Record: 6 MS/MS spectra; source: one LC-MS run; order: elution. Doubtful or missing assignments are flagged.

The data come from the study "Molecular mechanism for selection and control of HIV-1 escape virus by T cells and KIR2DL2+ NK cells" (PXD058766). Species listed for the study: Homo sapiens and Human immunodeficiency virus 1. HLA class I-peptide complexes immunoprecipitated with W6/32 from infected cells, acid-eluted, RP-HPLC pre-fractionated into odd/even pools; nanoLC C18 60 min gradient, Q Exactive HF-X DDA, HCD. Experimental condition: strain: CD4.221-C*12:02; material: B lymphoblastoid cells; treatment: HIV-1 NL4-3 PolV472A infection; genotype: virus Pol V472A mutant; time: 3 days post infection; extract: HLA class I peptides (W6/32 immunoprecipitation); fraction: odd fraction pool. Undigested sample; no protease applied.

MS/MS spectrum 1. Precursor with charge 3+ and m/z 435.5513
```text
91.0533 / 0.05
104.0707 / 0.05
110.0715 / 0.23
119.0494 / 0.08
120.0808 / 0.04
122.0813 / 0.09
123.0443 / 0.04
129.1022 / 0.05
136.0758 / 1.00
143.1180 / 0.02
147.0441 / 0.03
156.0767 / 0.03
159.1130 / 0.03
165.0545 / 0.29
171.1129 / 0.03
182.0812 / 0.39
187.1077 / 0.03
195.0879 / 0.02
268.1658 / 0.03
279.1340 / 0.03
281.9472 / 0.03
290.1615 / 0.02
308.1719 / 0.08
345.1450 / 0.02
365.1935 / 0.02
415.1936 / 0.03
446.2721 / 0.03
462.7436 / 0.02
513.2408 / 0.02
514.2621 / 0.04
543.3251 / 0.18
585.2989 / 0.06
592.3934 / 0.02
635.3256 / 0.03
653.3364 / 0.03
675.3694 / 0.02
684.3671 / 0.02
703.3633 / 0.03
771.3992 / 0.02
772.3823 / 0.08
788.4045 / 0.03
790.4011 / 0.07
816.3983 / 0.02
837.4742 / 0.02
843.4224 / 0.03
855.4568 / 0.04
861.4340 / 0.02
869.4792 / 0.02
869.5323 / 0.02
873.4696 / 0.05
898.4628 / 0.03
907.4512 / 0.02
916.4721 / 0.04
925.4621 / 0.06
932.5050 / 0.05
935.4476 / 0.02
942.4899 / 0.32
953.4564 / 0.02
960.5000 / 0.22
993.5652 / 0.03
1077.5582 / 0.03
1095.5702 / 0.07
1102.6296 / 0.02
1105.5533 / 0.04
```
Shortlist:
  VAHGPRGPTSYY (0.99)
Protein match: Large ribosomal subunit protein uL4m (MRPL4, Q9BYD3) | Stretches of unproven order: V1-A2, P5-G7, P8-T9
Ion assignments:
110.0715	immonium H
136.0758	immonium Y
143.1180	a2+
171.1129	b2+
182.0812	y1+
195.0879	HG internal
290.1615	b3-H2O+
308.1719	b3+
345.1450	y2+
365.1935	b4+
675.3694	b7+
855.4568	b9-H2O+
873.4696	b9+
932.5050	a10+
942.4899	b10-H2O+
960.5000	b10+
1105.5533	b11-H2O+

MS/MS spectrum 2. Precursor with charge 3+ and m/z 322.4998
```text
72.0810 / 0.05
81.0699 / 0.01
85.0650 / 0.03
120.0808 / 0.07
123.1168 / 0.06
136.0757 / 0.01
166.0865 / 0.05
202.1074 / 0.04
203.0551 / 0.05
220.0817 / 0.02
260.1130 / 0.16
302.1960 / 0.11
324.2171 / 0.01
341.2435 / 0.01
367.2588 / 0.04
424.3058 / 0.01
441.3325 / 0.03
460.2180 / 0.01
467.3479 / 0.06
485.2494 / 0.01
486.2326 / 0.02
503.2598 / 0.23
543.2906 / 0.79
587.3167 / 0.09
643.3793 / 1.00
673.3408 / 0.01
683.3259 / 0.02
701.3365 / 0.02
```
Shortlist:
  KAHGGYSVF (0.90)
Protein match: ATP synthase F(1) complex subunit beta, mitochondrial (ATP5F1B, P06576) | Stretches of unproven order: K1-S7
Ion assignments:
72.0810	immonium V
120.0808	immonium F
136.0757	immonium Y
166.0865	y1+
673.3408	a7+
683.3259	b7-H2O+
701.3365	b7+

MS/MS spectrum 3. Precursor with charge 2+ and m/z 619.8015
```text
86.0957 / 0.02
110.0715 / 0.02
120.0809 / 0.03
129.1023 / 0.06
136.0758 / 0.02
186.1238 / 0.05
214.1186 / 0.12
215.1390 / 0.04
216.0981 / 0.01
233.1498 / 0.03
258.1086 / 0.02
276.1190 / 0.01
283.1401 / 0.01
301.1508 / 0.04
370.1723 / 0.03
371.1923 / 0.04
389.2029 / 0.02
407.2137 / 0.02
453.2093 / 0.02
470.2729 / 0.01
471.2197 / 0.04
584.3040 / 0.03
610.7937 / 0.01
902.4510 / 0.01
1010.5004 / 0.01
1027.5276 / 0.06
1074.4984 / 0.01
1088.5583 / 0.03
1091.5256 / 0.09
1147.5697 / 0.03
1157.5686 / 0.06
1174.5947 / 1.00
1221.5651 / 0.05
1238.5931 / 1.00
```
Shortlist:
  RAIEM(+15.99)ERGNF (0.60)
  anything else (0.40)
Ion assignments:
86.0957	immonium L/I
120.0809	immonium F
470.2729	b4+
610.7937	prec-H2O++
902.4510	b7+
1238.5931	prec+

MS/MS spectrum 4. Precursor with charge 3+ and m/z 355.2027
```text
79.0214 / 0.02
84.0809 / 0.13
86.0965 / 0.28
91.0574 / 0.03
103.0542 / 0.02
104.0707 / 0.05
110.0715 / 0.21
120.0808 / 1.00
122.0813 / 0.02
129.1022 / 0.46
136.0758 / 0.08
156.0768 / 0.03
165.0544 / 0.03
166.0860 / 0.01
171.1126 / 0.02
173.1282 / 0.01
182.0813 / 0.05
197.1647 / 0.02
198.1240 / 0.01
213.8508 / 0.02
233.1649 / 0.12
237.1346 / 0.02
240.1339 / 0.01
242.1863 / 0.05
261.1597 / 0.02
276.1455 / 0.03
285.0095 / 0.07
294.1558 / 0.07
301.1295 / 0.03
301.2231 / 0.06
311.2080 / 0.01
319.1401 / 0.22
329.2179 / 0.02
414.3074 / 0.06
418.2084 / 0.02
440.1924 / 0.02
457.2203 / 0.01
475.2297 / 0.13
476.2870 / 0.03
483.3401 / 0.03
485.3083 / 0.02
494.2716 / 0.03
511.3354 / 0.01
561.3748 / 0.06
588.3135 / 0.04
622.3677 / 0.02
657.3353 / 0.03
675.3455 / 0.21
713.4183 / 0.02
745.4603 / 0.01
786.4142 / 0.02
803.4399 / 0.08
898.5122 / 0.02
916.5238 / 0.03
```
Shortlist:
  FLKSLGVHY (0.99)
Protein match: Nuclear prelamin A recognition factor (NARF, Q9UHQ1) | Stretches of unproven order: none
Ion assignments:
84.0809	immonium K-NH3
86.0965	immonium L/I
110.0715	immonium H
120.0808	immonium F
136.0758	immonium Y
171.1126	LG internal
182.0813	y1+
233.1649	a2+
237.1346	VH internal
242.1863	LK internal
261.1597	b2+
294.1558	GVH internal
301.1295	y2-H2O+
311.2080	LKS-H2O internal
319.1401	y2+
329.2179	LKS internal
418.2084	y3+
457.2203	y4-H2O+
475.2297	y4+
476.2870	b4+
588.3135	y5+
657.3353	y6-H2O+
675.3455	y6+
745.4603	b7+
786.4142	y7-NH3+
803.4399	y7+
898.5122	y8-H2O+
916.5238	y8+

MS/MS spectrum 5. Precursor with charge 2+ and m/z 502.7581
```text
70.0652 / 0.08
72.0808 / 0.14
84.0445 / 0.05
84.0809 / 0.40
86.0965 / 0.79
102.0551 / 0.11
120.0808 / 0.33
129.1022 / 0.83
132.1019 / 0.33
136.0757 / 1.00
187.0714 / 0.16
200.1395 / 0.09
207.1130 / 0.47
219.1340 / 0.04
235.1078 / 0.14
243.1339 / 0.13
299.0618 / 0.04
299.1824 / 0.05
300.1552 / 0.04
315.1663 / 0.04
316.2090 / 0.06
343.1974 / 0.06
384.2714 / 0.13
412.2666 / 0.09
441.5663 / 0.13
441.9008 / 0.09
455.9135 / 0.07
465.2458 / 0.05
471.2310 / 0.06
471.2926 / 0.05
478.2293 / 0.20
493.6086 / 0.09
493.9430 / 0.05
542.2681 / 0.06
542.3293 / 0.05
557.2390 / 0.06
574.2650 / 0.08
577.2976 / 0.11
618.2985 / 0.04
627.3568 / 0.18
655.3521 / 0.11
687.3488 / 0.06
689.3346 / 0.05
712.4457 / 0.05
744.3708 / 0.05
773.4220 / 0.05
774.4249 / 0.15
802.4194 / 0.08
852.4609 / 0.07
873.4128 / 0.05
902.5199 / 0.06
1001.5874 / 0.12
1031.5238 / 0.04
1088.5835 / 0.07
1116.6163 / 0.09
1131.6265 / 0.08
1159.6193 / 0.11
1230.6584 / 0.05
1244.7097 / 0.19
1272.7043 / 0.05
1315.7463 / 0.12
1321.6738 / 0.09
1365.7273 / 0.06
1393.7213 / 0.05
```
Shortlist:
  KAMENIGEL (0.65)
  KMAAGDIGEL (0.30)
Ion assignments for the leading candidate:
84.0445	immonium E-H2O
84.0809	immonium K-NH3
86.0965	immonium L/I
102.0551	immonium E
132.1019	y1+
200.1395	b2+
243.1339	y2-H2O+
300.1552	y3-H2O+
557.2390	b5-NH3+
574.2650	b5+
687.3488	b6+
744.3708	b7+
873.4128	b8+

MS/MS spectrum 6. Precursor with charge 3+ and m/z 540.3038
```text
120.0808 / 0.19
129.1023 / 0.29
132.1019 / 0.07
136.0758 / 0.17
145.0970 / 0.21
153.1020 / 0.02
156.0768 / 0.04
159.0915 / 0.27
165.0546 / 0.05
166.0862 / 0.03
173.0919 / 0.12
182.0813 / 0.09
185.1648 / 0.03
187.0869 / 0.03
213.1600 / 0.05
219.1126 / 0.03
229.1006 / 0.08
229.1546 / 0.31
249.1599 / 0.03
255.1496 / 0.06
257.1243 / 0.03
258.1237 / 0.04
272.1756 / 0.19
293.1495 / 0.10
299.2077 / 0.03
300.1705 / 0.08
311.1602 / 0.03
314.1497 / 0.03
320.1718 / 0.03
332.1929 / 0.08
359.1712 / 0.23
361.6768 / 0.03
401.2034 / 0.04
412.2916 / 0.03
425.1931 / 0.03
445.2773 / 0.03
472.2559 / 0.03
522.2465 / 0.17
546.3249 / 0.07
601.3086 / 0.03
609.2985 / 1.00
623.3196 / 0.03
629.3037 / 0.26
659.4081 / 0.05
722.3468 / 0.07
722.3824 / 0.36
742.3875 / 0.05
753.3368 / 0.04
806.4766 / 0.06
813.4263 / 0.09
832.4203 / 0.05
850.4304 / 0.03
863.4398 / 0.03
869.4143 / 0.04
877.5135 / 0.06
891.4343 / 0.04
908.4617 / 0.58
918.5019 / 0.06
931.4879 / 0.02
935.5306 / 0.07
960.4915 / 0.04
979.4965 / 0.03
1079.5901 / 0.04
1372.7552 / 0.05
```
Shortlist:
  KEFSHIAFLTIKGAG (0.90)
Protein match: Lysosomal protective protein (CTSA, P10619) | Stretches of unproven order: K1-H5, K12-G15
Ion assignments:
120.0808	immonium F
332.1929	y4+
445.2773	y5+
546.3249	y6+
601.3086	a5+
629.3037	b5+
659.4081	y7+
742.3875	b6+
806.4766	y8+
813.4263	b7+
877.5135	y9+
960.4915	b8+